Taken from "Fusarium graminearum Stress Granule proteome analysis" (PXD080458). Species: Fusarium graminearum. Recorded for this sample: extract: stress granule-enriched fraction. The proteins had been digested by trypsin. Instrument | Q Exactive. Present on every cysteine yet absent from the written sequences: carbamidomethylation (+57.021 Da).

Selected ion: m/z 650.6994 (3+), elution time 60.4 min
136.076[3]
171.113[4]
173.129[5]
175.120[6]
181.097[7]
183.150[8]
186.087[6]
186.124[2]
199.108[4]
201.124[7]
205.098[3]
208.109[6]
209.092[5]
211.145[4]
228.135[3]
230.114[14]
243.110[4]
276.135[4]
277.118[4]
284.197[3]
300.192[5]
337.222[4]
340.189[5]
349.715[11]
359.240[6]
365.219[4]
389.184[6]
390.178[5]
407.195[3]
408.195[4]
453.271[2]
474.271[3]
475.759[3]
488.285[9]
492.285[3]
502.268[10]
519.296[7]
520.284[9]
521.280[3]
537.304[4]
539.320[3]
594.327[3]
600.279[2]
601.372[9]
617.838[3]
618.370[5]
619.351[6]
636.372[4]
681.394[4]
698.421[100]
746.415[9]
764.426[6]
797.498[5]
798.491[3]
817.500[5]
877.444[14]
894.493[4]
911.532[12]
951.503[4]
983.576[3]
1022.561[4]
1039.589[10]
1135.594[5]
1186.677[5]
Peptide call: QPPTIVQFGANVPLELAR
Certainty: almost certain, 99%
Mods: none
Formula: C89H144N24O25
Precursor error: +1.5 ppm
Share of listed intensity explained: 72%
Cleavages seen: 11 of 17
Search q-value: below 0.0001
Protein match: DUS-like FMN-binding domain-containing protein (FUG_LOCUS580531, A0A2H3FW97)
Residues whose order the peaks leave open: Q1-I5, G9-A10, L16-A17
Peaks accounted for: 175.120 = y1; 359.240 = y3; 488.285 = y4; 601.372 = y5; 698.421 = y6; 349.715 = y6++; 797.498 = y7; 911.532 = y8; 1039.589 = y10; 537.304 = b5; 636.372 = b6; 764.426 = b7; 681.394 = y6-NH3; 1022.561 = y10-NH3; 208.109 = b2-H2O; 209.092 = b2-NH3; 407.195 = b4-NH3; 519.296 = b5-H2O; 520.284 = b5-NH3; 618.370 = b6-H2O; 619.351 = b6-NH3; 746.415 = b7-H2O; 951.503 = b9-NH3; 1135.594 = b11-H2O; 171.113 = internal PT-CO; 181.097 = internal PT-H2O; 183.150 = internal PL-CO; 186.087 = internal AN; 199.108 = internal PT; 205.098 = internal FG; 211.145 = internal PL; 228.135 = internal VQ; 243.110 = internal GAN; 276.135 = internal QF; 340.189 = internal PLE; 390.178 = internal FGAN; 453.271 = internal PLEL; 539.320 = internal PTIVQ